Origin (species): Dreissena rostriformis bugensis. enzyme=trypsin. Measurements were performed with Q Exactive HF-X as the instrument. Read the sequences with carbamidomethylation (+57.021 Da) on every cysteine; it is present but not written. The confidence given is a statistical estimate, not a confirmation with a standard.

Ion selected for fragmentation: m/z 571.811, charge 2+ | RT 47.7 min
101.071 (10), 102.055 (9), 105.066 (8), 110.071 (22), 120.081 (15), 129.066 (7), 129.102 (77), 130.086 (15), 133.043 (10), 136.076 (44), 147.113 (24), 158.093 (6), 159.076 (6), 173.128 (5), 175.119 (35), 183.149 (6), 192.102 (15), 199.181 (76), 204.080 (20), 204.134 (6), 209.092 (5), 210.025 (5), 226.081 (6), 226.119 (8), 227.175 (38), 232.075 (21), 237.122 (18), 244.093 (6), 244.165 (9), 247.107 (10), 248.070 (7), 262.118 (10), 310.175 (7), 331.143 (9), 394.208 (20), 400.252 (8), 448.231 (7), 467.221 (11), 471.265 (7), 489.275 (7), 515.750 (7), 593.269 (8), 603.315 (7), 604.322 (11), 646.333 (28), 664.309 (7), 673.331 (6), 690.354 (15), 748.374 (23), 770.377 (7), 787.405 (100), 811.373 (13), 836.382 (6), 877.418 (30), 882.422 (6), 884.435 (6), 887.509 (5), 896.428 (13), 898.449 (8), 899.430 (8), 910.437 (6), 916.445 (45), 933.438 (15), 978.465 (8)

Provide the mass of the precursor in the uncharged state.
By the relation M = (m/z − 1.00728) × 2, M is 1141.607 Da.

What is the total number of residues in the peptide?
Its length is 10 residues.

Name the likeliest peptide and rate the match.
#1 LIEPSNNTVR, probability 0.99

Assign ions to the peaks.
102.055 imm E, 158.093 y1-NH3, 175.119 y1, 199.181 a2, 227.175 b2, 394.208 y7^2+, 471.265 y4-H2O, 489.275 y4, 603.315 y5, 673.331 y6-NH3, 690.354 y6, 770.377 y7-NH3, 787.405 y7, 898.449 y8-H2O, 899.430 y8-NH3, 916.445 y8
Further peaks fit a co-eluting peptide: YTEGSGVICR, charge 2, m/z 571.27; its peaks: 448.231 y3, 604.322 y5, 748.374 y7, 877.418 y8, 978.465 y9